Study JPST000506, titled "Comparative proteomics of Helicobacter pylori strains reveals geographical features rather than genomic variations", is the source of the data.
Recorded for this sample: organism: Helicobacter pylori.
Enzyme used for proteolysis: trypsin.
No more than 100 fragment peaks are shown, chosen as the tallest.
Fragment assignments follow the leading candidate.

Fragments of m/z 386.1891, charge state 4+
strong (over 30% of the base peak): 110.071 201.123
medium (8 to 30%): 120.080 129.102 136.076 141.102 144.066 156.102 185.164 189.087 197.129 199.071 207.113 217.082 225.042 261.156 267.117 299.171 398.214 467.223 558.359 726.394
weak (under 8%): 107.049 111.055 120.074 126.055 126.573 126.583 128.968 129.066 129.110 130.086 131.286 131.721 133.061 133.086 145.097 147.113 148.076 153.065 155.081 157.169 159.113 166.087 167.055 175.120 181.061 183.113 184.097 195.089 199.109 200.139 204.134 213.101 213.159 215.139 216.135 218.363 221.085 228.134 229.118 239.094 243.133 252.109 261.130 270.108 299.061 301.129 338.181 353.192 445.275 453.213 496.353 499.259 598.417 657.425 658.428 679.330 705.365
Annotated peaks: 147.113: y_1 +K, 204.134: y_2 +G, 398.214: y_3 +H[+57.0215], 499.259: y_4 +T, 726.394: y_6 +NL, 229.118: b_2 +DI, 129.102: y_1-H2O, 130.086: y_1-NH3, 201.123: a_2, 110.071: immonium H, 136.076: immonium Y
Top hit: DIDTAYHNLTH[+57.0215]GK [0.70]